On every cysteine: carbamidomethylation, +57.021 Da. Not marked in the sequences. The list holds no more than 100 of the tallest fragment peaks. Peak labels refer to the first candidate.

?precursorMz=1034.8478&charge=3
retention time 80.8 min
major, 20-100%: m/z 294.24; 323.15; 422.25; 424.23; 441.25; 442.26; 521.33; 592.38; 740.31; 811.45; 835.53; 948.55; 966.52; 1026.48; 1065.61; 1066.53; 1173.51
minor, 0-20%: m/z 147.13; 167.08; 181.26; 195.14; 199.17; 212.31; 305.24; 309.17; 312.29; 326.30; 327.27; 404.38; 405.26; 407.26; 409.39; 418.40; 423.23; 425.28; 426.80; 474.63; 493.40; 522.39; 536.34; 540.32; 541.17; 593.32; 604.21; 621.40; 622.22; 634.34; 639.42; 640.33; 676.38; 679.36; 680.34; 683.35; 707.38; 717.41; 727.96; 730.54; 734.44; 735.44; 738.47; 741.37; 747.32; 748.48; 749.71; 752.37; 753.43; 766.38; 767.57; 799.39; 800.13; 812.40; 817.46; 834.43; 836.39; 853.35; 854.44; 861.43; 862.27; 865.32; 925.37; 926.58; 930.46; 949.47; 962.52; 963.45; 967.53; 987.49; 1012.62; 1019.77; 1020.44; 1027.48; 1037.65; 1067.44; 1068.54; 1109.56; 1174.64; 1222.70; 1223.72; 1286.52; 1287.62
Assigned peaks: 1065.61 -> b11; 1066.53 -> b11 isotope; 422.25 -> y3 or b4; 521.33 -> b5; 323.15 -> b3; 948.55 -> b10-H2O; 1173.51 -> y10; 592.38 -> b6; 740.31 -> y6; 294.24 -> y2; 966.52 -> b10; 1026.48 -> y9; 811.45 -> y7; 925.37 -> y8; 1174.64 -> y10 isotope; 1019.77 -> y18^2+; 1027.48 -> y9 isotope; 853.35 -> b9; 195.14 -> b2; 536.34 -> y4; 679.36 -> b7; 741.37 -> y6 isotope; 593.32 -> b6 isotope; 1286.52 -> y11; 854.44 -> b9 isotope; 522.39 -> b5 isotope; 967.53 -> b10 isotope; 405.26 -> y3-NH3 or b4-NH3; 766.38 -> b8; 305.24 -> b3-H2O; 799.39 -> y14^2+; 683.35 -> y5; 167.08 -> a2; 812.40 -> y7 isotope; 1287.62 -> y11 isotope; 147.13 -> y1
Interpretation: GHQVVASSSLVPNNDPTLLFTNAGM[+15.9949]NQFK
Estimated probability: 0.99
Intensity explained: 47% | Bonds covered: 20 of 28 | Stretches of unproven order: G1-H2, P12-D15, P16-L18, N26-Q27

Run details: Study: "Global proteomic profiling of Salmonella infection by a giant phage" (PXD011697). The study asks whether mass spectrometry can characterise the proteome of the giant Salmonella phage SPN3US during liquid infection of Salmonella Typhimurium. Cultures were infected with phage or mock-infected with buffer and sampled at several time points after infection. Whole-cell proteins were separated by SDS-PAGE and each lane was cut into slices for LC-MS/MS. Conditions of this sample: organism: Salmonella enterica serovar Typhimurium; material: cells; medium: M9CA medium with glucose. Digestion: trypsin. Measured on Orbitrap Fusion Lumos. Fragment tolerance: 0.5 m/z.